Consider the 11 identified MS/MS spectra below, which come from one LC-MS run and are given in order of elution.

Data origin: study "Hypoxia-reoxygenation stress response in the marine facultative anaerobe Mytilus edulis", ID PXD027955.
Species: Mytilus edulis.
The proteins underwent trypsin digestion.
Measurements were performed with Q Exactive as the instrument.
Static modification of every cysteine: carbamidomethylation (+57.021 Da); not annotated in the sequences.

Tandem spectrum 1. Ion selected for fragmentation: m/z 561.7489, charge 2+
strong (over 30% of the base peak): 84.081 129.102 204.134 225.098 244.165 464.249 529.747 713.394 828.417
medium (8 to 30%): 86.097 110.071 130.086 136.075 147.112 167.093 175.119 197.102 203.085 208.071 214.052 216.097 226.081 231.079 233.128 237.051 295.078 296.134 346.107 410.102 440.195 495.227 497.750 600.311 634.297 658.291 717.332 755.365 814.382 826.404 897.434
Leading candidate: M(+15.99)M(+15.99)DLNNQPK
ID confidence: 0.99
Fragment ions:
244.165,y2
828.417,y7
129.102,y1-H2O
529.747,p-CH4SO 2+
84.081,immonium K-NH3
713.394,y6
147.112,y1
600.311,y5
130.086,y1-NH3
86.097,immonium L/I
231.079,b2-CH4SO
295.078,b2
410.102,b3
346.107,b3-CH4SO

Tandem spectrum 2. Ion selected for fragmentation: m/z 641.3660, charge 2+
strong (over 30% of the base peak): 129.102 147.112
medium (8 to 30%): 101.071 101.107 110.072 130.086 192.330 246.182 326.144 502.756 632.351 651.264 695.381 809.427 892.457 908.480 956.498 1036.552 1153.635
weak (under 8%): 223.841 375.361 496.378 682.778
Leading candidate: KPNNLQNVQVK
ID confidence: 0.99
Fragment ions:
129.102,y1-H2O
147.112,y1
809.427,b7
1153.635,y10
130.086,y1-NH3
908.480,b8
695.381,b6
246.182,y2
1036.552,b9
101.071,immonium Q
101.107,a1
326.144,int PNN

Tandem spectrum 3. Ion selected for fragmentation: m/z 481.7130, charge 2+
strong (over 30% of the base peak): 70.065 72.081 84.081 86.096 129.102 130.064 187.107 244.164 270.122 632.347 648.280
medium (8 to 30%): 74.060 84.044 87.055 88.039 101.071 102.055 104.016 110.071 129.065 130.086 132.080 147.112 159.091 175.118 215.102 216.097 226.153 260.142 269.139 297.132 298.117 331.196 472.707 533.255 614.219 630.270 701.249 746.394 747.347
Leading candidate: QWDSDSPK
ID confidence: 0.99
Fragment ions:
244.164,y2
70.065,immonium P
129.102,y1-H2O
648.280,y6
84.081,immonium K-NH3
533.255,y5
331.196,y3
147.112,y1
84.044,immonium Q-NH3
472.707,p-H2O 2+
88.039,immonium D
215.102,y4-NH3 2+
130.086,y1-NH3
614.219,b5-H2O
159.091,immonium W
298.117,b2-NH3
101.071,a1
630.270,y6-H2O
226.153,y2-H2O
297.132,b2-H2O
701.249,b6-H2O

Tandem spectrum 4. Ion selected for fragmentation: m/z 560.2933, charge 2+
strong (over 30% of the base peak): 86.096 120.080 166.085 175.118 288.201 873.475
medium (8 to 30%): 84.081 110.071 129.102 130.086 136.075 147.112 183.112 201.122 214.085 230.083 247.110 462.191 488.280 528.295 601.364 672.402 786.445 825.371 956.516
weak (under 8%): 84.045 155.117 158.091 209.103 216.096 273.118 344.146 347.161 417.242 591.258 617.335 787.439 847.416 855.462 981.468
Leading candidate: VM(+15.99)SNALAELR
ID confidence: 0.99
Fragment ions:
873.475,y8
86.096,immonium L/I
288.201,y2
175.118,y1
488.280,y4
601.364,y5
672.402,y6
786.445,y7
247.110,b2
183.112,b2-CH4SO
528.295,p-CH4SO 2+
956.516,y9-CH4SO
84.045,immonium E-H2O
273.118,int SNA
417.242,y3
158.091,y1-NH3
855.462,y8-H2O

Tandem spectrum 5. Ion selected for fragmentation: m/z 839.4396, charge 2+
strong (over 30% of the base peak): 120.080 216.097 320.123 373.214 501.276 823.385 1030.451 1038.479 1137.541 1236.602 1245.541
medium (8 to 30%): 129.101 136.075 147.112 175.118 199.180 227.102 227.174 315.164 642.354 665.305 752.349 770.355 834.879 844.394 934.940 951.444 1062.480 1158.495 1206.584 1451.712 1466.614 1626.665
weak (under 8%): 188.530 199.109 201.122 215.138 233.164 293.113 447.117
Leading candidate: LLSQVVSQASSTQSSR
ID confidence: 0.99
Fragment ions:
1038.479,y10
1137.541,y11
823.385,y8
1236.602,y12
199.180,a2
951.444,y9
752.349,y7
175.118,y1
315.164,int SQV
1451.712,y14
227.174,b2

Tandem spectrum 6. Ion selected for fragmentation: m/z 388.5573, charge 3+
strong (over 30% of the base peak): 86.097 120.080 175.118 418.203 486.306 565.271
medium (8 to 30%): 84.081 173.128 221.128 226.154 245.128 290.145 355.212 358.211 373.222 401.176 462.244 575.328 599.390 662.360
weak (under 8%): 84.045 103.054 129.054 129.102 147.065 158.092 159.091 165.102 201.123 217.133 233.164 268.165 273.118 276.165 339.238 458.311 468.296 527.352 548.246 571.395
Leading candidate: KPFIIFQDR
ID confidence: 0.99
Fragment ions:
86.097,immonium L/I
120.080,immonium F
565.271,y4
486.306,b4
175.118,y1
418.203,y3
245.128,int PF
358.211,int PFI
401.176,y3-NH3
373.222,b3
226.154,b2
355.212,b3-H2O
599.390,b5
84.081,immonium K-NH3
290.145,y2
158.092,y1-NH3
217.133,int PF-CO
84.045,immonium Q-NH3
458.311,a4
468.296,b4-H2O
548.246,y4-NH3
571.395,a5
273.118,y2-NH3

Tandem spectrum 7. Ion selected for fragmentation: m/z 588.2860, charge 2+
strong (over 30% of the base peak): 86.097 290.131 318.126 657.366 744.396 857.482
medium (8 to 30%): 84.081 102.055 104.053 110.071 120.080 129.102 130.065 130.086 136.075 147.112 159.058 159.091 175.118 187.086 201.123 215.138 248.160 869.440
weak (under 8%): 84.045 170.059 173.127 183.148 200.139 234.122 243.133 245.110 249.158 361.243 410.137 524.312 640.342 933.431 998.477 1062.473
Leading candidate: IEDFM(+15.99)YLTK
ID confidence: 0.99
Fragment ions:
86.097,immonium L/I
129.102,y1-H2O
215.138,a2
120.080,immonium F
136.075,immonium Y
84.081,immonium K-NH3
104.053,immonium M
147.112,y1
130.086,y1-NH3
869.440,y7-CH4SO
102.055,immonium E
248.160,y2
933.431,y7
243.133,b2
84.045,immonium E-H2O
410.137,int DFM(+15.99)
998.477,y8-CH4SO
361.243,y3
1062.473,y8

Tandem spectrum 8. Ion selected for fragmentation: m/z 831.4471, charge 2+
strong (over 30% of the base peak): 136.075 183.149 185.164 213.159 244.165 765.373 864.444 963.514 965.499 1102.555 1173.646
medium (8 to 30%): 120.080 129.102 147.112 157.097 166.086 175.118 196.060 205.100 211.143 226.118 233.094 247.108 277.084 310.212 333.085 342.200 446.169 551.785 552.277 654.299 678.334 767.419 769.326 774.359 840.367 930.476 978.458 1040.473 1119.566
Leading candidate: VLEM(+15.99)PIVVTEQYPK
ID confidence: 0.99
Fragment ions:
1173.646,y10
963.514,y8
213.159,b2
864.444,y7
244.165,y2
765.373,y6
183.149,int PI-CO
185.164,a2
136.075,immonium Y
342.200,b3
129.102,y1-H2O
277.084,int EM(+15.99)
147.112,y1
211.143,int PI
310.212,int PIV

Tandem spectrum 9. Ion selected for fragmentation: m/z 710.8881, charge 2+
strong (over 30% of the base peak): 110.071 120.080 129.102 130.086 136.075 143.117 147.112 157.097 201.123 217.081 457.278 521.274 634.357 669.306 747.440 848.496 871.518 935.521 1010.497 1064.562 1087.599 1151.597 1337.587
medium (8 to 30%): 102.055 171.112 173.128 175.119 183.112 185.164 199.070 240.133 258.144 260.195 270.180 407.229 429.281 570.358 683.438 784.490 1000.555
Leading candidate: VGLSESTLLNM(+15.99)LK
ID confidence: 0.99
Fragment ions:
129.102,a2
935.521,y8
634.357,y5
1087.599,y10-CH4SO
521.274,y4
1151.597,y10
157.097,b2
130.086,y1-NH3
871.518,y8-CH4SO
147.112,y1
201.123,int LS
747.440,y6
1064.562,y9
143.117,int GL-CO
457.278,y4-CH4SO
848.496,y7
217.081,int SE
407.229,y3
173.128,int LS-CO
270.180,b3
784.490,y7-CH4SO
258.144,int GLS
570.358,y5-CH4SO
171.112,int GL
102.055,immonium E
183.112,int LS-H2O
240.133,int GLS-H2O
683.438,y6-CH4SO
260.195,y2
199.070,int SE-H2O

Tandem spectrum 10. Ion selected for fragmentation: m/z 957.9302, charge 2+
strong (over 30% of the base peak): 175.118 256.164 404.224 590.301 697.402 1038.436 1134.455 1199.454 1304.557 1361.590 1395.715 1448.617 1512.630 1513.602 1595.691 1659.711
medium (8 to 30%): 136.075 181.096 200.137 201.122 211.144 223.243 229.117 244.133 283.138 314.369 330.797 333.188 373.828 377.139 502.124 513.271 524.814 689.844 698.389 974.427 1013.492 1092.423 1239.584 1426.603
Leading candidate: GVVFSGGLCGEM(+15.99)DWAGTR
ID confidence: 0.90
Fragment ions:
1361.590,y13-CH4SO
1448.617,y14-CH4SO
590.301,y5
1134.455,y10-CH4SO
1038.436,y9
1595.691,y15-CH4SO
256.164,b3
175.118,y1
404.224,y4
1512.630,y14
1659.711,y15
974.427,y9-CH4SO
333.188,y3

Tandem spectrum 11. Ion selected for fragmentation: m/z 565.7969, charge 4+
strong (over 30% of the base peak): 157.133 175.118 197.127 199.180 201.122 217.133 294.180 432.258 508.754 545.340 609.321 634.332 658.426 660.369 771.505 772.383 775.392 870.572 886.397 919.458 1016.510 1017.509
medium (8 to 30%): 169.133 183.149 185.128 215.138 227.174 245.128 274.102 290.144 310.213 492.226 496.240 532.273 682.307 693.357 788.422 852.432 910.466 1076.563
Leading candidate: ALTDGVEELKQTSIDKLEDR
ID confidence: 0.90
Fragment ions:
175.118,y1
775.392,y6
157.133,a2
634.332,b12-H2O 2+
660.369,y5
1076.563,y9
532.273,y4
185.128,b2
274.102,int TDG
852.432,y14 2+
910.466,b9-H2O
290.144,y2